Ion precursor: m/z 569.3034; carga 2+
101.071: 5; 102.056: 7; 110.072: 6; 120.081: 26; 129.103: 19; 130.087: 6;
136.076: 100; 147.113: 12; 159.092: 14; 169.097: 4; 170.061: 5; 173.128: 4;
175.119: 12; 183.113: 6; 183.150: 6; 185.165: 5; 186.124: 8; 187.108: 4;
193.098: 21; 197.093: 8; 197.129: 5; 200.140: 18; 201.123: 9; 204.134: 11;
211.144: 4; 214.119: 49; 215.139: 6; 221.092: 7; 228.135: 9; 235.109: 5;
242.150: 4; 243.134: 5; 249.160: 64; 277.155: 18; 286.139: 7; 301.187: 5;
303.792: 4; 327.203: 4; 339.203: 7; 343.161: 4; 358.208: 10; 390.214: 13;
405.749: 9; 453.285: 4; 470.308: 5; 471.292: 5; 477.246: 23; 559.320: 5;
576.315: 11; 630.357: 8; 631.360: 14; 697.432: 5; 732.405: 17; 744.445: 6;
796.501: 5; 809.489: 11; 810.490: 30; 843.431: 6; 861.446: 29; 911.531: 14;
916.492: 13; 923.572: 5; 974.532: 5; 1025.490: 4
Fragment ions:
147.11,y1
204.13,y2
390.21,y3
477.25,y4
576.32,y5
732.41,y7
861.45,y8
974.53,y9
277.16,b2
129.10,y1-H2O
130.09,y1-NH3
186.12,y2-H2O
187.11,y2-NH3
843.43,y8-H2O
249.16,a2
215.14,internal-LE-CO
243.13,internal-LE
286.14,internal-EGV
102.06,immonium E
136.08,immonium Y
159.09,immonium W
Proposed sequence: YLEGVVSWGK (99%)
Mods: none | Molecular formula: C54H80N12O15 | Theoretical neutral mass: 1136.5866 Da | Mass error: +5.0 ppm | Intensity explained: 49% | Bonds covered: 8 of 9 | Protein match: Uncharacterized protein LOC116301615 (LOC116301615, A0A6P8IID2) | Residues the ladder does not order: G4-V5

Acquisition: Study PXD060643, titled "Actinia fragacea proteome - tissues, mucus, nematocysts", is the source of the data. Organism of origin: Actinia fragacea. Cleavage enzyme: trypsin. The instrument was Q Exactive HF, and the fragmentation method was HCD.